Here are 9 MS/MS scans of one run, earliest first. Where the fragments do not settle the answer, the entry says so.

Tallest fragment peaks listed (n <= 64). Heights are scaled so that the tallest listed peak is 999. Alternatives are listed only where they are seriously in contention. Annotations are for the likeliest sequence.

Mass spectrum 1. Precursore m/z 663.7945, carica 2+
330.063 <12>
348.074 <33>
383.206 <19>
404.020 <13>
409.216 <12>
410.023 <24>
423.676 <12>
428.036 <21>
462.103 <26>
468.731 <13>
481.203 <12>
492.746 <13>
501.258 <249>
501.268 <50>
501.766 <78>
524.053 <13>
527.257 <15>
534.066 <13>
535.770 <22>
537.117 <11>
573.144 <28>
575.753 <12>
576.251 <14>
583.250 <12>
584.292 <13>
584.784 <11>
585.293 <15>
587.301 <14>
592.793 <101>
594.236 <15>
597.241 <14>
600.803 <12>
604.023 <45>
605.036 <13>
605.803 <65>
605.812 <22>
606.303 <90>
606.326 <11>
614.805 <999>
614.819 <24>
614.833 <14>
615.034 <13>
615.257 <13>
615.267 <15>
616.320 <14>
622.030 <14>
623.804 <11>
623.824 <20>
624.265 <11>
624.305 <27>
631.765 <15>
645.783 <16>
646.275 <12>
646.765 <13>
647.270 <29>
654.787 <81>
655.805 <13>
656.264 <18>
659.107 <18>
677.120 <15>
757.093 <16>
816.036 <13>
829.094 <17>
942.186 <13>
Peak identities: 409.216 [y7^2+]; 501.258 [y9^2+]; 383.206 [y3-NH3]; 492.746 [y9-NH3^2+]; 535.770 [y10-H3PO4^2+]; 575.753 [y10-H2O^2+]; 576.251 [y10-NH3^2+]; 614.805 [p-H3PO4^2+]; 654.787 [p-H2O^2+]
Assignment: GTS[Phospho]PSSSSRPQR 0.85
Modified residues: phosphorylation on S3
Monoisotopic mass: 1325.5725 Da
Taxon: Homo sapiens

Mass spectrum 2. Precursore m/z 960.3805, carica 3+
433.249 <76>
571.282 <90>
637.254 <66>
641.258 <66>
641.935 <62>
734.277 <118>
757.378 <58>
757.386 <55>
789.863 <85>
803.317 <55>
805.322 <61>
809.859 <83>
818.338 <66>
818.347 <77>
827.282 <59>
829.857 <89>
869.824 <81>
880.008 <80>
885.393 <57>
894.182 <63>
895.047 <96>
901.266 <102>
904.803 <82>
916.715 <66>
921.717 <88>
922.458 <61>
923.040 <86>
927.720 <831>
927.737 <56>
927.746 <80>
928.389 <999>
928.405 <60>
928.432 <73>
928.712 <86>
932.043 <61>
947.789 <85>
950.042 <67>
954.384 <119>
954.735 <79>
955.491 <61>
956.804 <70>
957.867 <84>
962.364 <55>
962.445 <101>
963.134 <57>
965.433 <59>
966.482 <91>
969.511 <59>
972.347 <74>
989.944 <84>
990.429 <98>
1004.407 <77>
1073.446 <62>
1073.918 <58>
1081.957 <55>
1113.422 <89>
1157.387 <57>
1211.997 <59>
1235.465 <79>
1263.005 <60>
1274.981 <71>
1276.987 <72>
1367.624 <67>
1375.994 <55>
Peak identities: 571.282 [y10^2+]; 989.944 [y17^2+]; 1073.446 [y18^2+]; 1274.981 [y22^2+]; 1375.994 [y24^2+]; 734.277 [b7]; 901.266 [b8]; 956.804 [b17^2+]; 1367.624 [y12-NH3]; 1081.957 [y19-H3PO4^2+]; 904.803 [b16-NH3^2+]; 927.720 [p-H3PO4^3+]; 954.384 [p-H2O^3+]
Assignment: KSDGAC[Carbamidomethyl]DS[Phospho]PS[Phospho]SDKENSSQIAQDHQK 0.30; KSDGAC[Carbamidomethyl]DS[Phospho]PSS[Phospho]DKENSSQIAQDHQK 0.25; KSDGAC[Carbamidomethyl]DS[Phospho]PSSDKENSS[Phospho]QIAQDHQK 0.10; KSDGAC[Carbamidomethyl]DS[Phospho]PSSDKENS[Phospho]SQIAQDHQK 0.05
The fragments leave the site open.

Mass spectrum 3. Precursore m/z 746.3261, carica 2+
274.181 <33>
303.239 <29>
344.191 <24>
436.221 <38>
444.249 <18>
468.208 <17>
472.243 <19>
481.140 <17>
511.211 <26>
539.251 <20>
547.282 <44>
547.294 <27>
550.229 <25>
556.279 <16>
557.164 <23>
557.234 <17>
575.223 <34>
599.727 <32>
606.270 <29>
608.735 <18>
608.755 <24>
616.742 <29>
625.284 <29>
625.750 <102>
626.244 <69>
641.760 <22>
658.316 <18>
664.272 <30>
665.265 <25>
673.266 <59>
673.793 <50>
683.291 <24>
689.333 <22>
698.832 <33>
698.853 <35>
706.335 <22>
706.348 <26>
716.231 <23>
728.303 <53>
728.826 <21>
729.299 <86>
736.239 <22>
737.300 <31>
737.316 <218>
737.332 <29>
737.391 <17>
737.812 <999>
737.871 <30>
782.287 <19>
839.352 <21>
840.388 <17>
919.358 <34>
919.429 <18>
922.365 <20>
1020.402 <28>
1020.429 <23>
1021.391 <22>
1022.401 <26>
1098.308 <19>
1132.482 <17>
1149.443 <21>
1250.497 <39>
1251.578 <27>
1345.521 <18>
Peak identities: 547.282 [y4]; 919.358 [y6]; 1020.402 [y7]; 1149.443 [y8]; 575.223 [y8^2+]; 1250.497 [y9]; 625.750 [y9^2+]; 472.243 [b4]; 1345.521 [b10]; 673.266 [b10^2+]; 658.316 [y5-H2O]; 616.742 [y9-H2O^2+]; 664.272 [b10-H2O^2+]; 737.316 [p-H2O^2+]; 737.812 [p-NH3^2+]
Assignment: QLTETY[Phospho]EEDRK 0.99
Modified residues: phosphorylation on Y6
Monoisotopic mass: 1490.6290 Da
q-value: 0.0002
Taxon: Homo sapiens

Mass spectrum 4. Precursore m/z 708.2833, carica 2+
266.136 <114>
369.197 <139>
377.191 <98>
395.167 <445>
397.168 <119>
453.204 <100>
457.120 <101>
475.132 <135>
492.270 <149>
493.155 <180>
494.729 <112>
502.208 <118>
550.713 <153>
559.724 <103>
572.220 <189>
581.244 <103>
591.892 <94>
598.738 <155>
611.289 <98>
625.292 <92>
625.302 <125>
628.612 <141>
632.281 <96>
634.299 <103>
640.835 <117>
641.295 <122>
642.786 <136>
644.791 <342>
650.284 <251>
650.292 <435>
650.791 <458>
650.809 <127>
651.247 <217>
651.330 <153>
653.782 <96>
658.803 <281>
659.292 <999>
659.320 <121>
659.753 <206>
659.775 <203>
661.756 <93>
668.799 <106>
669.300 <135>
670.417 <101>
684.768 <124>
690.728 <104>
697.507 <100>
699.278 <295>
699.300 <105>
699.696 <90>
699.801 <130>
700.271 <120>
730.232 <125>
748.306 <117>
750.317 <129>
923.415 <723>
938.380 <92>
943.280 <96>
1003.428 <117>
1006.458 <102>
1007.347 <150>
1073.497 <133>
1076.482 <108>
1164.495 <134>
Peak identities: 625.292 [y5]; 923.415 [y8]; 1007.347 [b9]; 453.204 [y8-H2O^2+]; 1006.458 [y9-H3PO4]; 395.167 [b4-H3PO4]; 475.132 [b4-H2O]; 659.292 [p-H3PO4^2+]; 699.278 [p-H2O^2+]
Assignment: HSST[Phospho]PNSSEFSR 0.60; HS[Phospho]STPNSSEFSR 0.25; HSS[Phospho]TPNSSEFSR 0.05
The fragments leave the site open.
Taxon: Homo sapiens

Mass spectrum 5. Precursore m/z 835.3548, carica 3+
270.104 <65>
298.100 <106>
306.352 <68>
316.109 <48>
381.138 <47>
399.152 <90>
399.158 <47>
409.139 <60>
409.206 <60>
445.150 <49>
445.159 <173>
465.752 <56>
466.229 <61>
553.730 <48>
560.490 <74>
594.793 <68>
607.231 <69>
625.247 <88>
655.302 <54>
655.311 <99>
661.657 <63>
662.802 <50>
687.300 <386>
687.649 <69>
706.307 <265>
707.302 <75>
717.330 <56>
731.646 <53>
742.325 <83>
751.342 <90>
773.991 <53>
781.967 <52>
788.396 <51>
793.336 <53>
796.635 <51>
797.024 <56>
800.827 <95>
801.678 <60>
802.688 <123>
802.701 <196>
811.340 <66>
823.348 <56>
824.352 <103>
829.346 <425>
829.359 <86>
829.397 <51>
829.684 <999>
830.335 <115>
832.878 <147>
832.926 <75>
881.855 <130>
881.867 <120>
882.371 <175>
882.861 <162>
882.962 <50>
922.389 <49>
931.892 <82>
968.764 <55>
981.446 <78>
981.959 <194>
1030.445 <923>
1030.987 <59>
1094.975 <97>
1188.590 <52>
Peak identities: 465.752 [y8^2+]; 1188.590 [y10]; 594.793 [y10^2+]; 881.867 [y14^2+]; 1030.445 [y17^2+]; 1094.975 [y18^2+]; 316.109 [b3]; 445.159 [b4]; 742.325 [b7]; 751.342 [y13-H3PO4^2+]; 832.878 [y14-H3PO4^2+]; 922.389 [y15-H2O^2+]; 981.446 [y17-H3PO4^2+]; 298.100 [b3-H2O]; 625.247 [b6-H2O]; 802.688 [p-H3PO4^3+]; 829.346 [p-H2O^3+]; 829.684 [p-NH3^3+]; 882.371 [y14^2+ isotope]
Assignment: EGEEPTVYS[Phospho]DEEEPKDESARK 0.80; EGEEPTVY[Phospho]SDEEEPKDESARK 0.05
The fragments leave the site open.
Taxon: Homo sapiens

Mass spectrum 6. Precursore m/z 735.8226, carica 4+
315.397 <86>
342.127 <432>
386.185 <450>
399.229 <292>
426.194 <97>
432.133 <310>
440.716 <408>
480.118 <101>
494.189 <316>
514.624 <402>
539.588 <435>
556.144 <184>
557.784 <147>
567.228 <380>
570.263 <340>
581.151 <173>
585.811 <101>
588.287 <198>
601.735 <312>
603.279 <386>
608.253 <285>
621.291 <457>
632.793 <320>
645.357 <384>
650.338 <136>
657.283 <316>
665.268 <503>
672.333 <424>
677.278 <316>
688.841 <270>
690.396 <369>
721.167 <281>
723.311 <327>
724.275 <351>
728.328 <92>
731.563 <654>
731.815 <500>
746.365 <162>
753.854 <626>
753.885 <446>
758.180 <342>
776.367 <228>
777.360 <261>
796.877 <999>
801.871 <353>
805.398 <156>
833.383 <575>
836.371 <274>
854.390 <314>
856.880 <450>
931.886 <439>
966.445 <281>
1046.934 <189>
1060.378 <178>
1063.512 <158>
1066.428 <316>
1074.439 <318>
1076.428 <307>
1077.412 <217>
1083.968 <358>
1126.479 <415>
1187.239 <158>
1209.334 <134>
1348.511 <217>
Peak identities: 688.841 [y12^2+]; 796.877 [y14^2+]; 603.279 [y16^3+]; 1126.479 [y20^2+]; 588.287 [b5]; 776.367 [b7]; 833.383 [b8]; 1076.428 [b9]; 567.228 [b10^2+]; 1348.511 [b12]; 1074.439 [y19-NH3^2+]; 805.398 [a8]; 731.563 [p-NH3^4+]; 731.815 [p-NH3^4+ isotope]
Assignment: RGPNYTSGY[Phospho]GTNSELSNPSETESERK 0.90
Modified residues: phosphorylation on Y9
Monoisotopic mass: 2939.2571 Da
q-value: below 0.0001
Taxon: Homo sapiens

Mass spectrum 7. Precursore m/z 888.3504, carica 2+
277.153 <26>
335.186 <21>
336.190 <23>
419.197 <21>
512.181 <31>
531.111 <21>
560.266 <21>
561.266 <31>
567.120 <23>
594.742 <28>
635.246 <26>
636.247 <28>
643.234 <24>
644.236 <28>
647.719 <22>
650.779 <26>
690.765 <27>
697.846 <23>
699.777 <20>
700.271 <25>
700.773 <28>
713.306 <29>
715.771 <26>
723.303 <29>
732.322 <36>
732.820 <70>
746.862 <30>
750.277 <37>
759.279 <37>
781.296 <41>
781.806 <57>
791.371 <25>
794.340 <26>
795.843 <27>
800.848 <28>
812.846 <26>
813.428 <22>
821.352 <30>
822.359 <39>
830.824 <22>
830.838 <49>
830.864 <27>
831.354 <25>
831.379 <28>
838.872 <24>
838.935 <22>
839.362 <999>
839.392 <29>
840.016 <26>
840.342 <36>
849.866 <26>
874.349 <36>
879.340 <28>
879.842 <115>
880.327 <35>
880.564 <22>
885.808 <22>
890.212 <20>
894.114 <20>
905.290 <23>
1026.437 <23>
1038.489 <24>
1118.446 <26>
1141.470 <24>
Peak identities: 335.186 [y3]; 635.246 [y5]; 750.277 [y6]; 1118.446 [y9]; 643.234 [y10^2+]; 699.777 [y11^2+]; 781.296 [y12^2+]; 830.838 [y13^2+]; 1026.437 [b8]; 1141.470 [b9]; 650.779 [y11-H3PO4^2+]; 690.765 [y11-H2O^2+]; 732.322 [y12-H3PO4^2+]; 560.266 [b5-H3PO4]; 813.428 [b7-H3PO4]; 839.362 [p-H3PO4^2+]; 879.340 [p-H2O^2+]; 879.842 [p-NH3^2+]
Assignment: DVYLS[Phospho]PRDDGY[Phospho]STK 0.75; DVYLS[Phospho]PRDDGYS[Phospho]TK 0.15; DVYLS[Phospho]PRDDGYST[Phospho]K 0.10
The fragments leave the site open.

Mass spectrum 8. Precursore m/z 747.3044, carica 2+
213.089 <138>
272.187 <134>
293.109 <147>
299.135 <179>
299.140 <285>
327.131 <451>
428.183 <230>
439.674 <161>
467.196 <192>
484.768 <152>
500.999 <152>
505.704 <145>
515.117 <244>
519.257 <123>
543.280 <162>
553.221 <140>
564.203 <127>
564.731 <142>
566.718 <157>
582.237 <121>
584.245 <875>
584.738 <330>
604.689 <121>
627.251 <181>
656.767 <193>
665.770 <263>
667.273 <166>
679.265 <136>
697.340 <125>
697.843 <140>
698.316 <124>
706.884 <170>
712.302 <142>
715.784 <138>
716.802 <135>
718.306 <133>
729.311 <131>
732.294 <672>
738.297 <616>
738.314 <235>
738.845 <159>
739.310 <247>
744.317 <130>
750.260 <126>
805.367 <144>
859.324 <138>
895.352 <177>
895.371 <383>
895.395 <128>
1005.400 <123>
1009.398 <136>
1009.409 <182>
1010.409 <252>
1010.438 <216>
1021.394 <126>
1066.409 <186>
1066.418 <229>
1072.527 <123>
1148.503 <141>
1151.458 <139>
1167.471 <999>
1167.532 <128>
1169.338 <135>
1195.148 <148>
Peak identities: 732.294 [y5]; 895.352 [y6]; 1009.398 [y7]; 1066.418 [y8]; 1167.471 [y9]; 584.245 [y9^2+]; 665.770 [y10^2+]; 327.131 [b2]; 428.183 [b3]; 1005.400 [b8]; 439.674 [y6-NH3^2+]; 656.767 [y10-H2O^2+]; 467.196 [b4-H2O]; 859.324 [b7-H2O]; 299.140 [a2]; 698.316 [p-H3PO4^2+]; 738.297 [p-H2O^2+]
Assignment: YYTGNYDQY[Phospho]VK 0.98
Modified residues: phosphorylation on Y9
Monoisotopic mass: 1492.5912 Da
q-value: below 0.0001
Taxon: Homo sapiens

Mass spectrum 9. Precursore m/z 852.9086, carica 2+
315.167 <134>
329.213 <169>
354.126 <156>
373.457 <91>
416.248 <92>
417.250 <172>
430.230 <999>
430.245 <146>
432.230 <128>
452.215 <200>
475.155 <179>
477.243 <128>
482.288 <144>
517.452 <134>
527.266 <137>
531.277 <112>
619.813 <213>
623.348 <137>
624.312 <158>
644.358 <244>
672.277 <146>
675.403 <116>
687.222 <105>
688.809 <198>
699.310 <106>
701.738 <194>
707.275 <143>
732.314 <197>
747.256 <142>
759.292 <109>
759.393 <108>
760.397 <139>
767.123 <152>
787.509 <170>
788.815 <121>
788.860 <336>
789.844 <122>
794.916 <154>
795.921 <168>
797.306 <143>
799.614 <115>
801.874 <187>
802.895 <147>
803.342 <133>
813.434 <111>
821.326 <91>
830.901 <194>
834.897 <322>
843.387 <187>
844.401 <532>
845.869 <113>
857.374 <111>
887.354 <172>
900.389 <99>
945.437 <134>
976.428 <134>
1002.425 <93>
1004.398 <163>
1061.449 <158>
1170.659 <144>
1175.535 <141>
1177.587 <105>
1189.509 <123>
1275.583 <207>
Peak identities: 430.230 [y4]; 531.277 [y5]; 644.358 [y6]; 759.393 [y7]; 1002.425 [y8]; 688.809 [y12^2+]; 732.314 [y13^2+]; 788.860 [y14^2+]; 329.213 [b3]; 416.248 [b4]; 1061.449 [b9]; 1275.583 [b11]; 315.167 [y3-H2O]; 844.401 [p-NH3^2+]
Assignment: KLSSTSVY[Phospho]DLTPGEK 0.90
Modified residues: phosphorylation on Y8
Monoisotopic mass: 1703.8019 Da
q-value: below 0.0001
Taxon: Homo sapiens

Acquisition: The biological source of the sample is Homo sapiens. Experimental condition: strain: HEK293T; material: cell lysate; extract: TiO2 phosphopeptide enrichment. Protease: trypsin.